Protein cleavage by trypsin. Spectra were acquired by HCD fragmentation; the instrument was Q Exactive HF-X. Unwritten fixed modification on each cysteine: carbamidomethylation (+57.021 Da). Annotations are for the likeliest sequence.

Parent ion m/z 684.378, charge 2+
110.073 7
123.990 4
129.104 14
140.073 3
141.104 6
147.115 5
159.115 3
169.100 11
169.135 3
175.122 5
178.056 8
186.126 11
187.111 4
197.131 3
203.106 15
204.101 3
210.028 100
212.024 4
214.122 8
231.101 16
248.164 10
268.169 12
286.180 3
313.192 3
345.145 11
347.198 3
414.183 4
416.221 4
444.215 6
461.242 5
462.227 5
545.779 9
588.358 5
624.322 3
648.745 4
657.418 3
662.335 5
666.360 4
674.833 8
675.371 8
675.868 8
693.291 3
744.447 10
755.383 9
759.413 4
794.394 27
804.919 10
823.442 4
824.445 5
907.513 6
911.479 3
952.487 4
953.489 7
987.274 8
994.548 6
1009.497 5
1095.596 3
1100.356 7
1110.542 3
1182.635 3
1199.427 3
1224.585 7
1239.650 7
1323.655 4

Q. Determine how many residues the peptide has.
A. 14 residues long.

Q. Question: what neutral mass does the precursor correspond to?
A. First m/z − 1.00728, then × 2: 1366.741 Da.

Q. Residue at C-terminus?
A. Arginine [R].

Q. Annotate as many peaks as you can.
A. 169.100 b2-NH3; 175.122 y1; 186.126 b2; 444.215 b5-NH3; 461.242 b5; 588.358 y6; 675.371 parent-H2O^2; 675.868 parent-NH3^2; 744.447 y8; 907.513 y9; 994.548 y10; 1095.596 y11; 1182.635 y12; 1239.650 y13

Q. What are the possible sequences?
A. KGSTSYGVASALAR
Conf.: very high
Not ruled out: nothing close

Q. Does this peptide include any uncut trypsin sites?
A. 1 missed: after K1.